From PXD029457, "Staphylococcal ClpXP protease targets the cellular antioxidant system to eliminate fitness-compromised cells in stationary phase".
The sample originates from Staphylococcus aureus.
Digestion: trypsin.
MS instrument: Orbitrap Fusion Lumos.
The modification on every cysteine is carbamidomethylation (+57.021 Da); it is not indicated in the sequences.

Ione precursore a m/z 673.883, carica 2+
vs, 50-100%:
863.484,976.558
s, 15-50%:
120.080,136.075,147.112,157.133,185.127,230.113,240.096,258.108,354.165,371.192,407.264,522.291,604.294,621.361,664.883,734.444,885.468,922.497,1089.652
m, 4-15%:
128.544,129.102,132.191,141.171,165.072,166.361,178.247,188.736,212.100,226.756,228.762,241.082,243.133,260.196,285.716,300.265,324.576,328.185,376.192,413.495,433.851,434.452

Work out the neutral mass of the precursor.
1345.751 Da, where the mass equals 2 times (m/z − 1.00728).

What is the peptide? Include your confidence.
QELIEIVDFLK [high]

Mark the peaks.
imm. F at 120.080, y1-H2O at 129.102, y1 at 147.112, a2 at 230.113, b2-H2O at 240.096, b2-NH3 at 241.082, internal-EL at 243.133, b2 at 258.108, y2 at 260.196, internal-IVD at 328.185, b3-NH3 at 354.165, b3 at 371.192, y3 at 407.264, y4 at 522.291, y5 at 621.361, y6 at 734.444, y7 at 863.484, y9 at 1089.652

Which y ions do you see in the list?
y1, y2, y3, y4, y5, y6, y7 and y9.

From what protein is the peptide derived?
ATP-dependent zinc metalloprotease FtsH (ftsH, A0A0E7WS66), residues 175 to 185; number of other genes with the same peptide: 1.